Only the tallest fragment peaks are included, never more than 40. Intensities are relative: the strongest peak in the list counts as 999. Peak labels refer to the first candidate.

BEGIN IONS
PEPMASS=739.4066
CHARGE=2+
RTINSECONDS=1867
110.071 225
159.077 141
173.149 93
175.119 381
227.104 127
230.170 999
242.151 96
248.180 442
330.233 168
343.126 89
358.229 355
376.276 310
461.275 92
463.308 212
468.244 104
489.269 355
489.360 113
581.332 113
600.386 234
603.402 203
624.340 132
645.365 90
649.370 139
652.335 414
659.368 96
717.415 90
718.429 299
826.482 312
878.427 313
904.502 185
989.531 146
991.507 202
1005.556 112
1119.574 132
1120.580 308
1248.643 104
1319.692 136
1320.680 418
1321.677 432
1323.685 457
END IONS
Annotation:
  175.119 y(1)
  600.386 y(5)
  826.482 y(7)
  989.531 y(8)
  1120.580 y(9)
  358.229 b(1)
  489.269 b(2)
  652.335 b(3)
  878.427 b(5)
  991.507 b(6)
  1119.574 b(7)
  330.233 a(1)
  461.275 a(2)
  624.340 a(3)
  468.244 internal PELQ
  581.332 internal PELQI
  230.170 intact tag
Suggested sequence: (+229.16)-QMYPELQIAR - very strong, 99%
Mods: a TMT 6/10/11-plex tag on the N-terminus
Molecular formula: C63[13C]4H109N16[15N]O18S
Calculated mass: 1476.7962 Da
Source protein: Amyloid beta precursor like protein 1 (APLP1, P51693)
Residues: 97-106
Precursor neutral mass: 1476.799 Da

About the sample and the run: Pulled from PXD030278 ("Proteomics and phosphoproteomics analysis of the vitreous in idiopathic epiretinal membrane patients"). The material is from Homo sapiens. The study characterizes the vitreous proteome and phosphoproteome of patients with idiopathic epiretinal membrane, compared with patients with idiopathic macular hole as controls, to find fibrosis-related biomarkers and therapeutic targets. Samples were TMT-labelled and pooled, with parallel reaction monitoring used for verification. The sample: material: vitreous humor. The sample was digested using trypsin. For these measurements the instrument was Orbitrap Exploris 480 and fragmentation was done by HCD.